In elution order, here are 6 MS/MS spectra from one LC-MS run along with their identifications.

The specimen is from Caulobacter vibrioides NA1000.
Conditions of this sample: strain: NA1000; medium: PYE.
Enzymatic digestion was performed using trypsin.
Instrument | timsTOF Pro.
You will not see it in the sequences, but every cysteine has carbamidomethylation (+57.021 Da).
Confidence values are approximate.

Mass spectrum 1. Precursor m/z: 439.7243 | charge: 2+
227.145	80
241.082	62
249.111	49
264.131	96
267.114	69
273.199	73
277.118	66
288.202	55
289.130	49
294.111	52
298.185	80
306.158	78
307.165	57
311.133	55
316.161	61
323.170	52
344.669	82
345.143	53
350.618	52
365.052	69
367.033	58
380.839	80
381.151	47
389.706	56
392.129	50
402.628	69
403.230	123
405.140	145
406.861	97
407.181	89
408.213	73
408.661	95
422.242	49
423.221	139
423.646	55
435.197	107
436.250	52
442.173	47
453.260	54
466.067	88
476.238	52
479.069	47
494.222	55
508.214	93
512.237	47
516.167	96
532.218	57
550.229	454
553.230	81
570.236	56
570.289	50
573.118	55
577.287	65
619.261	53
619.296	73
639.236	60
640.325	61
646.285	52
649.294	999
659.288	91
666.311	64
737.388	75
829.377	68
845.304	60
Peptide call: TKVDEMR
Probability correct: 0.95
Formula: C35H63N11O13S | From protein: DNA polymerase III subunit gamma/tau (dnaX, A0A0H3C6E2) | Location: 156-162
Fragment annotation: y_2 = 306.158, y_3 = 435.197, y_4 = 550.229, y_5 = 649.294, y_2-NH3 = 289.130, y_4-H2O = 532.218

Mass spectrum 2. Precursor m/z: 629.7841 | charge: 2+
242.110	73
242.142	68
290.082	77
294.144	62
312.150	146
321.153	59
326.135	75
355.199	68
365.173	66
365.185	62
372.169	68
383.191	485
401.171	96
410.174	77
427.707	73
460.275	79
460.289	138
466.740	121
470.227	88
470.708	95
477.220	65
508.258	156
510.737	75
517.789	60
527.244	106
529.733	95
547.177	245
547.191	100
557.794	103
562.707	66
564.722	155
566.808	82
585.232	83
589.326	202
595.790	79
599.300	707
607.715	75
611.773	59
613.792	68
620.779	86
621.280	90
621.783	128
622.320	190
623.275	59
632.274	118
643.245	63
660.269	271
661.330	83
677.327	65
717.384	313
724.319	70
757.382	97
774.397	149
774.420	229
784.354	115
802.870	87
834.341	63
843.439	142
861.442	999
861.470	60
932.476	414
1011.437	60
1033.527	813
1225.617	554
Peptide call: CEQEIPPEEK
Probability correct: 0.90
Formula: C52H83N13O21S | From protein: CTP synthase (pyrG, B8GW64) | Location: 217-226
Fragment annotation: y_5 = 599.300, b_2 = 290.082, b_4 = 547.177, b_5 = 660.269, b_5-NH3 = 643.245, a_5 = 632.274, prec-H2O 2+ = 620.779, prec-NH3 2+ = 621.280, prec-NH3 2+ M+1 = 621.783

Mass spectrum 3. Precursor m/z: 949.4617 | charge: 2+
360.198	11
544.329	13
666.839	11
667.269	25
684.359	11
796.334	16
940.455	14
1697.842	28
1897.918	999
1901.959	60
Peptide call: AEAMQHQIESTQAIGQR
Probability correct: 0.90
Formula: C77H128N26O28S | From protein: Intermediate filament-like cell shape determinant creS (creS, A0A0H3CD98) | Location: 25-41
Fragment annotation: y_3 = 360.198, y_5 = 544.329, y_12 2+ = 684.359, y_15 = 1697.842, b_7 = 796.334, prec-H2O 2+ = 940.455, prec = 1897.918

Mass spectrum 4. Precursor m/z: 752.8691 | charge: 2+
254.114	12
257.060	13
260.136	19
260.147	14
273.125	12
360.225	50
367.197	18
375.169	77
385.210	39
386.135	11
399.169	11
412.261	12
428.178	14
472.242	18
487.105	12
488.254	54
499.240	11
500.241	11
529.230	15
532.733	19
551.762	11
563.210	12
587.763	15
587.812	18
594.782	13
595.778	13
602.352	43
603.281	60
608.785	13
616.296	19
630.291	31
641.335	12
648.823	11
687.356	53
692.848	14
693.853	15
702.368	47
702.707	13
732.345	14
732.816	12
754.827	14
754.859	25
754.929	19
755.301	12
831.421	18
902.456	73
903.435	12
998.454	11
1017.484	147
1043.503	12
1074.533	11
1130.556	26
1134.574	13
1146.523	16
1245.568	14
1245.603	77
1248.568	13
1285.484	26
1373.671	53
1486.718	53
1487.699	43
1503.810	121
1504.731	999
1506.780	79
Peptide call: AVM[+15.9949]IGDSVNDALGAR
Probability correct: 0.90
Formula: C61H105N19O23S | From protein: Phosphoglycolate phosphatase (gph, Q9A5Z2) | Location: 172-186
Fragment annotation: y_9 = 902.456, y_10 = 1017.484, y_11 = 1074.533, b_5 = 488.254, b_6 = 603.281, b_9 = 903.435, y_10-H2O 2+ = 500.241

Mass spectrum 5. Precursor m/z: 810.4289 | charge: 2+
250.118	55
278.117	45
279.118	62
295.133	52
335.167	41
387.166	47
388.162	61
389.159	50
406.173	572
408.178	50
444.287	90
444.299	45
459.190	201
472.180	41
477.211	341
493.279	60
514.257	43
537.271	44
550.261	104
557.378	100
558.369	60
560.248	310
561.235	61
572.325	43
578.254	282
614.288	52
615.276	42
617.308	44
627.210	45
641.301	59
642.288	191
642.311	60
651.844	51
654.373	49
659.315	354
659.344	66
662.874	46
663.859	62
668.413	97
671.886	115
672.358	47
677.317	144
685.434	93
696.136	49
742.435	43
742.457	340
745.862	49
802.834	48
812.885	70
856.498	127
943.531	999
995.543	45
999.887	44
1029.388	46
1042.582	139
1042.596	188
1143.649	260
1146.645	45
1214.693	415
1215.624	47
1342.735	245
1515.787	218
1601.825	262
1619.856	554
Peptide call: NYQATVSNGQLGVLR
Probability correct: 0.99
Formula: C69H114N22O23 | From protein: TonB-dependent receptor (CCNA_00185, A0A0H3C662) | Location: 628-642
Fragment annotation: y_4 = 444.299, y_5 = 557.378, y_6 = 685.434, y_7 = 742.457, y_8 = 856.498, y_9 = 943.531, y_10 = 1042.596, y_11 = 1143.649, y_11 2+ = 572.325, y_12 = 1214.693, y_13 = 1342.735, y_13 2+ = 671.886, b_2 = 278.117, b_3 = 406.173, b_4 = 477.211, b_5 = 578.254, b_6 = 677.317, y_6-NH3 = 668.413, y_13-H2O 2+ = 662.874, b_3-H2O = 388.162, b_4-H2O = 459.190, b_5-H2O = 560.248, b_5-NH3 = 561.235, b_6-H2O = 659.315, a_2 = 250.118, a_5 = 550.261, prec = 1619.856, internal SNGQ = 387.166

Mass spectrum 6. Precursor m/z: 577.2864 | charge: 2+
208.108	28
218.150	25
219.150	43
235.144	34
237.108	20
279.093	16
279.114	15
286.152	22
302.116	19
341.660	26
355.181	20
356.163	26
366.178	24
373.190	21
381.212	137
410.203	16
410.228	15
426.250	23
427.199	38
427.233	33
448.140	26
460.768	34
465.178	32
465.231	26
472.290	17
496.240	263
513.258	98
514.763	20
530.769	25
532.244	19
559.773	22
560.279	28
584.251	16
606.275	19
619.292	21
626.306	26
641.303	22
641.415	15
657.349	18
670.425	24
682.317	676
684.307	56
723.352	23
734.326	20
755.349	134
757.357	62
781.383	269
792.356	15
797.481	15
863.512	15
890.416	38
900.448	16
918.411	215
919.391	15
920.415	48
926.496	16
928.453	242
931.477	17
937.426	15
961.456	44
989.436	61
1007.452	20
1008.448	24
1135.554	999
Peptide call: QPFVWDYAK
Probability correct: 0.99
Formula: C57H76N12O14 | From protein: Alkaline phosphatase (CCNA_02545, A0A0H3CCE1) | Location: 206-214
Fragment annotation: y_2 = 218.150, y_3 = 381.212, y_4 = 496.240, y_5 = 682.317, y_5 2+ = 341.660, y_6 = 781.383, y_7 = 928.453, y_8 2+ = 513.258, b_3 = 373.190, b_8 = 1007.452, b_2-H2O = 208.108, b_3-H2O = 355.181, b_3-NH3 = 356.163, b_5-NH3 = 641.303, b_6-H2O = 755.349, b_7-H2O = 918.411, b_7-NH3 = 919.391, b_8-H2O = 989.436, internal VW = 286.152, internal WDY = 465.178, b_8 M+1 = 1008.448